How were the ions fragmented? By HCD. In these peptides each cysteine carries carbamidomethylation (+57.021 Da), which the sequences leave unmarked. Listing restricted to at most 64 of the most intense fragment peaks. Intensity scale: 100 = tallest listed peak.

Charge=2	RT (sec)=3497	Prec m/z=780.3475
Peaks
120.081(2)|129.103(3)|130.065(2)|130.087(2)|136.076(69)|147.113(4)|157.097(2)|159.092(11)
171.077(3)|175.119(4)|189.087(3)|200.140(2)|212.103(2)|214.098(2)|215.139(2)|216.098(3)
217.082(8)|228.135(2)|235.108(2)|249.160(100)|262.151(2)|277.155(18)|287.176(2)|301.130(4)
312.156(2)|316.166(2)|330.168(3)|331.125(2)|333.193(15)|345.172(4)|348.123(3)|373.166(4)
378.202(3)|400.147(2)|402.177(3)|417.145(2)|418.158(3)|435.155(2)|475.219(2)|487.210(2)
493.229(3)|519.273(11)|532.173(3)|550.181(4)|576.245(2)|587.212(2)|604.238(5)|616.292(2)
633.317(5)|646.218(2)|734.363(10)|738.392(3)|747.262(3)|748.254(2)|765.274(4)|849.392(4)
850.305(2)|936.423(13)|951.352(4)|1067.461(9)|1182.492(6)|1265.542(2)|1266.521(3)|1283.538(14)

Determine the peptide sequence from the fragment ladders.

With m/z 780.3475 and charge 2+, the precursor has a neutral mass of 1558.680 Da.

y ions: C-terminus first, starting mass water plus a proton (19.018):
y1 147.113: +128.095 = K
y2 333.193: +186.080 = W
y3 519.273: +186.080 = W
y4 633.317: +114.044 = N
y5 734.363: +101.046 = T
y6 849.392: +115.029 = D
y7 936.423: +87.031 = S
y8 1067.461: +131.038 = M
y9 1182.492: +115.031 = D
y10 1283.538: +101.046 = T
The last y ion falls 276.15 short of MH+, which corresponds to possibly L/I + Y (order not shown)

The b ions, taken from the N-terminus, build up from a proton (1.007):
b2 277.155: +276.148 = possibly L/I + Y (order not shown)
b3 378.202: +101.047 = T
b4 493.229: +115.027 = D

Combined: {276.148}TDMSDTNWWK. These steps give only the mass of each gap.

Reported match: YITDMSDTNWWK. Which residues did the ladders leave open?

Gap 276.148 -> YI (276.147)
Its calculated mass is 1558.676 Da, and the precursor gives 1558.680.

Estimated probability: 0.99
Peaks accounted for: 147.11 (y1+ +K) | 333.19 (y2+ +W) | 519.27 (y3+ +W) | 633.32 (y4+ +N) | 734.36 (y5+ +T) | 849.39 (y6+ +D) | 936.42 (y7+ +S) | 1067.46 (y8+ +M) | 1182.49 (y9+ +D) | 1283.54 (y10+ +T) | 277.16 (b2+ +YI) | 378.20 (b3+ +T) | 493.23 (b4+ +D) | 129.10 (y1-H2O+) | 130.09 (y1-NH3+) | 316.17 (y2-NH3+) | 616.29 (y4-NH3+) | 1266.52 (y10-NH3+) | 475.22 (b4-H2O+) | 249.16 (a2+) | 189.09 (internal TD-CO) | 215.14 (internal IT) | 216.10 (internal TN) | 217.08 (internal TD) | 301.13 (internal NW) | 312.16 (internal ITD-H2O) | 330.17 (internal ITD) | 331.13 (internal DTN) | 345.17 (internal WW-CO) | 348.12 (internal TDM) | 373.17 (internal WW) | 402.18 (internal TNW) | 418.16 (internal SDTN) | 435.16 (internal TDMS) | 487.21 (internal NWW) | 136.08 (Imm-Y) | 159.09 (Imm-W)